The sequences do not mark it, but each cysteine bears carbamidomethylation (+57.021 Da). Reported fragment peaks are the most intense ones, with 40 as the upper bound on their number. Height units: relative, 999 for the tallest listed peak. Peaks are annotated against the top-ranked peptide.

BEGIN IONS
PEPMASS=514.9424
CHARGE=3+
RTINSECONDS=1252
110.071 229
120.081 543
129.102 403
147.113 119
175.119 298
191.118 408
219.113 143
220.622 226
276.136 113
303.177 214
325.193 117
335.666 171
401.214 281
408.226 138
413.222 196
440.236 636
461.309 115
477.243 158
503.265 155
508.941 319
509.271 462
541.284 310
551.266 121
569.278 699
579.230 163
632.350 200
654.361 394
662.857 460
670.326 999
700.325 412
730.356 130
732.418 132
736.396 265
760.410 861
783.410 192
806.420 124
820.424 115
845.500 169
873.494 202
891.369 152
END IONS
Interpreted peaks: 670.33 = y5, 760.41 = b7, 569.28 = y4, 440.24 = y3, 120.08 = imm F, 509.27 = precursor-NH3(3+), 662.86 = y11(2+), 191.12 = a2, 508.94 = precursor-H2O(3+), 175.12 = y1, 736.40 = y12(2+), 110.07 = imm H, 220.62 = y3(2+), 303.18 = y2, 873.49 = b8, 632.35 = b6, 783.41 = y6, 335.67 = y5(2+), 845.50 = a8, 219.11 = b2, 732.42 = a7, 551.27 = y4-H2O, 276.14 = y4-H2O(2+)
First choice: AFIRGSQLTEHQR
Confidence: very strong, 99%
Elemental formula: C66H107N23O20 | Monoisotopic mass: 1541.8063 Da | Precursor mass error: -0.6 ppm | Share of listed intensity explained: 70% | Bonds covered: 9 of 12 | Observed mass: 1541.805 Da

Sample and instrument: The peptide ions were fragmented by HCD. The peptides are synthetic standards.